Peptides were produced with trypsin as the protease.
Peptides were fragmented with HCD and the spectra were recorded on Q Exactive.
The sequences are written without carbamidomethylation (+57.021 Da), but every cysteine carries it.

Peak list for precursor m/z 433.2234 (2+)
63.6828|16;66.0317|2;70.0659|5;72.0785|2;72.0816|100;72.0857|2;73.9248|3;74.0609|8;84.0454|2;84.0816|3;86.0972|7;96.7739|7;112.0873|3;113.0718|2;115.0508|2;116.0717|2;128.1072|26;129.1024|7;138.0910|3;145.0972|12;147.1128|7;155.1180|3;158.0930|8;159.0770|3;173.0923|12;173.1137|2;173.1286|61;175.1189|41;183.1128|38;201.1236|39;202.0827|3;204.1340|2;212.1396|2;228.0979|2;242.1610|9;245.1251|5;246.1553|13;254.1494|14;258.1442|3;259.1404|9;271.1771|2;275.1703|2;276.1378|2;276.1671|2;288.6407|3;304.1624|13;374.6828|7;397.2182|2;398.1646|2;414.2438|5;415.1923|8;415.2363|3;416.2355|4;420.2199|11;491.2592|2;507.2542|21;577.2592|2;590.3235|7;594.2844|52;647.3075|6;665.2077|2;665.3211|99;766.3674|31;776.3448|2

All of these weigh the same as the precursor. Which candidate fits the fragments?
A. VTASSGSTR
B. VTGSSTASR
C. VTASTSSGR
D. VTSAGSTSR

A (VTASSGSTR). Number of matched b and y ions: 8 for A, 5 for B, 6 for C and 5 for D.

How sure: 99%
Assignments: 72.08 [imm V], 74.06 [imm T], 112.09 [imm R-NH3], 145.10 [int. TA-CO], 158.09 [y1-NH3], 159.08 [int. AS], 173.09 [int. TA], 173.13 [a2], 175.12 [y1], 183.11 [b2-H2O], 201.12 [b2], 245.13 [y5-H2O 2+], 254.15 [b3-H2O], 259.14 [y2-NH3], 276.17 [y2], 288.64 [y6-H2O 2+], 374.68 [y8-H2O 2+], 420.22 [y4], 507.25 [y5], 577.26 [y6-NH3], 594.28 [y6], 647.31 [y7-H2O], 665.32 [y7], 766.37 [y8]